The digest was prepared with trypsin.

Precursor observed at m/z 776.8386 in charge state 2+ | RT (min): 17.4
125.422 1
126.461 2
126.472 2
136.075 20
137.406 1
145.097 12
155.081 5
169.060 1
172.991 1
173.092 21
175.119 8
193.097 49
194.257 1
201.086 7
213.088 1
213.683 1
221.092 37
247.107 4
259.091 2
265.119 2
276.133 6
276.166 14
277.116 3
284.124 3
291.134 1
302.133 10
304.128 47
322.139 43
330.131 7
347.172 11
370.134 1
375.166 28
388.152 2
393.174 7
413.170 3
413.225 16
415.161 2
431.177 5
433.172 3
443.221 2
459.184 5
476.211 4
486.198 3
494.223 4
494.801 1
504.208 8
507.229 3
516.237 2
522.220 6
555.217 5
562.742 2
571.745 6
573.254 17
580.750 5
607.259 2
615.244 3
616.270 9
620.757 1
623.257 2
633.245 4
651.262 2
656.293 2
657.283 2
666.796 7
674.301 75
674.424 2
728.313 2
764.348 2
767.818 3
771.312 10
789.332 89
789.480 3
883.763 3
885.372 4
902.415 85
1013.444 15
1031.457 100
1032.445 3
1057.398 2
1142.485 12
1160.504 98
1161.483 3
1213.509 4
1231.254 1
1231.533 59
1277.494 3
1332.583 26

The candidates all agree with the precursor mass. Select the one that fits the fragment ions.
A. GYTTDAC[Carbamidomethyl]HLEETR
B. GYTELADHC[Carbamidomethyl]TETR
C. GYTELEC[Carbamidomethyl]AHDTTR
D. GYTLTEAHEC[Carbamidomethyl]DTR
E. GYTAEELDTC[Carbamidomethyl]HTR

E fits best.

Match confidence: 99%
Ion assignments: 136.08 imm. Y, 145.10 internal TA-CO, 155.08 internal TA-H2O, 173.09 internal TA, 175.12 y1, 193.10 a2, 201.09 internal AE, 221.09 b2, 247.11 internal YT-H2O, 259.09 internal EE, 265.12 internal YT, 276.17 y2, 284.12 internal TAE-H2O, 302.13 internal TAE, 304.13 b3-H2O, 322.14 b3, 330.13 internal AEE, 375.17 b4-H2O, 393.17 b4, 413.23 y3, 431.18 internal TAEE, 494.22 a5, 504.21 b5-H2O, 507.23 y8-H2O++, 516.24 y8++, 522.22 b5, 571.75 y9-H2O++, 573.25 y4, 580.75 y9++, 607.26 y10-H2O++, 616.27 y10++, 633.25 b6-H2O, 651.26 b6, 656.29 y5-H2O, 657.28 y5-NH3, 666.80 y11++, 674.30 y5, 764.35 b7, 771.31 y6-H2O, 789.33 y6, 902.42 y7, 1013.44 y8-H2O, 1031.46 y8, 1142.49 y9-H2O, 1160.50 y9, 1231.53 y10, 1277.49 b11, 1332.58 y11